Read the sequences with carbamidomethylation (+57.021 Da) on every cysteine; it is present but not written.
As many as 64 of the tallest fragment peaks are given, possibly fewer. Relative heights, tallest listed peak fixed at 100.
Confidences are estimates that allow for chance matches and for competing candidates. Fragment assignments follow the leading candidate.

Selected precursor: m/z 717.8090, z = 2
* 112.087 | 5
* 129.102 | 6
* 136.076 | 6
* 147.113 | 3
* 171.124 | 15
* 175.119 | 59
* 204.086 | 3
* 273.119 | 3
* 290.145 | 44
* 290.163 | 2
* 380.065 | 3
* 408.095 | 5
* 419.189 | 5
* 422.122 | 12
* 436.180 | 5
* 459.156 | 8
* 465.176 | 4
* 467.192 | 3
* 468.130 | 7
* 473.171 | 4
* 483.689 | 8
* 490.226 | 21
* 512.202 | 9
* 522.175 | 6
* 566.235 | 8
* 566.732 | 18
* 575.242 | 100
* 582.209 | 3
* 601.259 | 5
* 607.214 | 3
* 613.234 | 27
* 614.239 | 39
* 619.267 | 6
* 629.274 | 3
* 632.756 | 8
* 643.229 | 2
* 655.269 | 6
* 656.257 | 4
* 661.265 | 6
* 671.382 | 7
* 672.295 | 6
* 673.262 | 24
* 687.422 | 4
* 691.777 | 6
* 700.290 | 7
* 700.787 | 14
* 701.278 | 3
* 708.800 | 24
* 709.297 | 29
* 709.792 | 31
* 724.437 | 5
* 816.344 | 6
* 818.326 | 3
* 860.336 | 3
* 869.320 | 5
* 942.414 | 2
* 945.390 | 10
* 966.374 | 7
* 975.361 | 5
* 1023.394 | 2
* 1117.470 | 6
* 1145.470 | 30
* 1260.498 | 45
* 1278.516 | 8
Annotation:
y1 +R: 175.119
y2 +D: 290.145
y3 +E: 419.189
y4 +A: 490.226
y5 +E: 619.267
y8 +PPE: 942.414
y11²⁺ +D[Cation:Na]QG: 632.756
y12²⁺ +G: 661.265
b4: 436.180
b8: 816.344
b9 +E: 945.390
b11 +AE: 1145.470
b12 +D: 1260.498
y2-NH3: 273.119
y5-H2O: 601.259
a11: 1117.470
precursor-H2O²⁺: 708.800
precursor-NH3²⁺: 709.297
R-NH3 immonium: 112.087
Suggested sequence: LGDQGPPEEAEDR and a sodium ion in place of a proton (+21.982 Da), position not fixed by the fragments
How sure: high, 90%
Protein match: Podocalyxin (PODXL, O00592)
Protein positions: 445-457
Taxon: Homo sapiens

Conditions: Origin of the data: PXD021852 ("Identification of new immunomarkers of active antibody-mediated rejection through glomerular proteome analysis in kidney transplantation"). Sample origin: Homo sapiens. Glomeruli were laser-microdissected from formalin-fixed kidney allograft biopsies to characterise the glomerular proteome of active and chronic active antibody-mediated rejection compared with stable graft controls. Each biopsy was analysed in duplicate by label-free proteomics. Cleaved with trypsin. Data acquired on Orbitrap Fusion Lumos.